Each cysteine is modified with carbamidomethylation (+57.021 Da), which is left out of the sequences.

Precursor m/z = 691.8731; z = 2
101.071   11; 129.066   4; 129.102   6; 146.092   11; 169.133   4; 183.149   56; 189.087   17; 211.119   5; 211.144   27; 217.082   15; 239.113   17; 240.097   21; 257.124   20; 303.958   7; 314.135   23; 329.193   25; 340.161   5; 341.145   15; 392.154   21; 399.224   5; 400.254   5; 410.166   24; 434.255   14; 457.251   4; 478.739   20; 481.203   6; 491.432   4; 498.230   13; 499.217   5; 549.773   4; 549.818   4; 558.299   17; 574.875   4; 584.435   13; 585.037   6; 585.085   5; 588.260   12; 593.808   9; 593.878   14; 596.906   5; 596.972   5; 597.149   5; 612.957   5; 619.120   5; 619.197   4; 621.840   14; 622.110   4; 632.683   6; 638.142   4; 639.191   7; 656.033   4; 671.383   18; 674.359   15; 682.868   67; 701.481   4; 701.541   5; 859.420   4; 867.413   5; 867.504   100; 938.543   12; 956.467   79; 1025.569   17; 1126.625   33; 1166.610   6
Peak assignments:
y3	329.193
y4	457.251
y5	558.299
y6	671.383
y8	867.504
y8++	434.255
y9	938.543
y10	1025.569
y11	1126.625
b2	257.124
b2-H2O	239.113
b2-NH3	240.097
b3-H2O	340.161
b3-NH3	341.145
b5-H2O	498.230
b5-NH3	499.217
a1	101.071
p-H2O++	682.868
int. TS	189.087
Match: QQTSAPVLTQPGR - firm
Mods: none | Theoretical neutral mass: 1381.7314 Da | Share of listed intensity explained: 46% | Cleavages seen: 8 of 12 | Protein's organism: Mus musculus | Precursor neutral mass: 1381.732 Da

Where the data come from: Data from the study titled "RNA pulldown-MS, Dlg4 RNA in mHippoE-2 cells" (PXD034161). The sample derives from Mus musculus. Sample details: strain: mHippoE-2; material: hippocampal cell line lysate; extract: RNA pulldown, streptavidin-agarose, biotin elution. The digestion used trypsin. Analysis was carried out on Q Exactive HF.